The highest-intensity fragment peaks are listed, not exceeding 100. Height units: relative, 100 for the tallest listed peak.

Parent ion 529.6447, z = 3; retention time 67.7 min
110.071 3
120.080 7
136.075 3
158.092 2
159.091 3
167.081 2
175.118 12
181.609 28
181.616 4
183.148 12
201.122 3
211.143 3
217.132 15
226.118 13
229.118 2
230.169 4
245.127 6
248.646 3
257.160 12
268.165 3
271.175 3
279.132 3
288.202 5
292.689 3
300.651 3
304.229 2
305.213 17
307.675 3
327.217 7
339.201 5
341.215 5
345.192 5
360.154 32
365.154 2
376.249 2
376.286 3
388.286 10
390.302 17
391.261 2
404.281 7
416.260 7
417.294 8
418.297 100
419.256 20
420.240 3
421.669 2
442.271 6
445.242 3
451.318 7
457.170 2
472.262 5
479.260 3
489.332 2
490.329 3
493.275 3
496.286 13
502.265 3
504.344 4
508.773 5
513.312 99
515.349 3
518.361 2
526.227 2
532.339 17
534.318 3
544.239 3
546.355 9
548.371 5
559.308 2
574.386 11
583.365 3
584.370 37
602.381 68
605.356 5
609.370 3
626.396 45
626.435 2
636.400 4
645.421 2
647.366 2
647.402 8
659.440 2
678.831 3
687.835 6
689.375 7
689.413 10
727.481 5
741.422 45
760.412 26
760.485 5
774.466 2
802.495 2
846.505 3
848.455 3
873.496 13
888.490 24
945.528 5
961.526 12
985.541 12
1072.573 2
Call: [+304.2071]-LPSPFDIPQIR
Match confidence: 99%
Other contenders: none in contention
Chemical formula: C68[13C]7H120N16[15N]2O19
Monoisotopic mass: 1585.9153 Da
Precursor error: -1.9 ppm
Intensity explained: 66%
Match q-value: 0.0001
Protein: Meiotic recombination protein REC8 homolog (REC8, O95072)
Precursor neutral mass: 1585.912 Da
Residues the ladder does not order: none
Explained peaks: 120.080: F immonium, 158.092: y1-NH3+, 175.118: y1+, 183.148: internal IP-CO, 201.122: internal DI-CO, 211.143: internal IP, 217.132: internal PF-CO, 226.118: internal PQ, 229.118: internal DI, 245.127: internal PF, 248.646: y4-NH3++, 257.160: y4++, 271.175: y2-NH3+, 288.202: y2+, 305.213: tag ion, 339.201: internal IPQ, 360.154: internal PFD, 390.302: a1+, 416.260: y3+, 418.297: b1+, 493.275: y8++, 496.286: y4-NH3+, 513.312: y4+, 515.349: b2+, 544.239: internal PSPFD, 574.386: a3+, 584.370: b3-H2O+, 602.381: b3+, 609.370: y5-NH3+, 626.396: y5+, 741.422: y6+, 846.505: b5+, 888.490: y7+, 961.526: b6+, 985.541: y8+, 1072.573: y9+

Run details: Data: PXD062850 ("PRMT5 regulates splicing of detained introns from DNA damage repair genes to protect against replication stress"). Species sampled: Homo sapiens. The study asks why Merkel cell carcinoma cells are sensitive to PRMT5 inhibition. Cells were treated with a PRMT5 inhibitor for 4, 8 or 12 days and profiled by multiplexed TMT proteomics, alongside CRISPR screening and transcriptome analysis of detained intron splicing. Recorded for this sample: material: Merkel cell carcinoma cells. Digestion was done with trypsin. Fragmentation: HCD; instrument: Orbitrap Eclipse.